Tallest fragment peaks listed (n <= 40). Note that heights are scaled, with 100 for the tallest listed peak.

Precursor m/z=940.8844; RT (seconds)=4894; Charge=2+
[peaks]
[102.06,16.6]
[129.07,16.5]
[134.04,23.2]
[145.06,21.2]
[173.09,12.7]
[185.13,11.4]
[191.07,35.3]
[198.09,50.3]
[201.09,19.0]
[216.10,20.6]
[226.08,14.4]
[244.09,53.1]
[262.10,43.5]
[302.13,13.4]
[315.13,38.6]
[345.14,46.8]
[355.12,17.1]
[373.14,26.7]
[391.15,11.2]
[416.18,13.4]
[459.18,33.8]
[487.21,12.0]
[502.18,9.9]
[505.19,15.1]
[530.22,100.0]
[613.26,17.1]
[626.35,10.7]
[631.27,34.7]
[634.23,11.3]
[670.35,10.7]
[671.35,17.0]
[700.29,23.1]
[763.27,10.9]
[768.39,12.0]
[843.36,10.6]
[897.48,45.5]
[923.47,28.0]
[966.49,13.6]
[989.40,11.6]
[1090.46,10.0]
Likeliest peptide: [+43.0058]-TAENATSGETLEENEAGD
Estimated probability: 0.99
Could also be: none in contention
Modified residues: carbamylation on the N-terminus | Formula: C72H113N21O38 | Explained intensity: 75% | Source protein: Proliferation-associated protein 2G4 (PA2G4, Q9UQ80) | Location: 377-394 | Organism: Homo sapiens | Neutral mass: 1879.754 Da | Order taken from the database: S7-L11
Explained peaks: 102.06 [E immonium], 129.07 [internal AG], 134.04 [y1], 145.06 [b1], 173.09 [internal AT], 191.07 [y2], 198.09 [b2-H2O], 201.09 [internal AE], 216.10 [b2], 244.09 [y3-H2O], 262.10 [y3], 315.13 [internal AEN], 345.14 [b3], 373.14 [y4-H2O], 391.15 [y4], 416.18 [internal ENAT], 459.18 [b4], 502.18 [internal EENE], 505.19 [y5], 530.22 [b5], 613.26 [b6-H2O], 631.27 [b6], 634.23 [y6], 700.29 [b7-H2O], 763.27 [y7]

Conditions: This sample is of Homo sapiens origin. Experimental condition: material: cells; strain: 143B.TK- and its rho0 derivative (mixed); method: SILAC labelling, Q Exactive; silac mix: rho0 cells versus parental 143B.TK- cells. Fragmentation: HCD.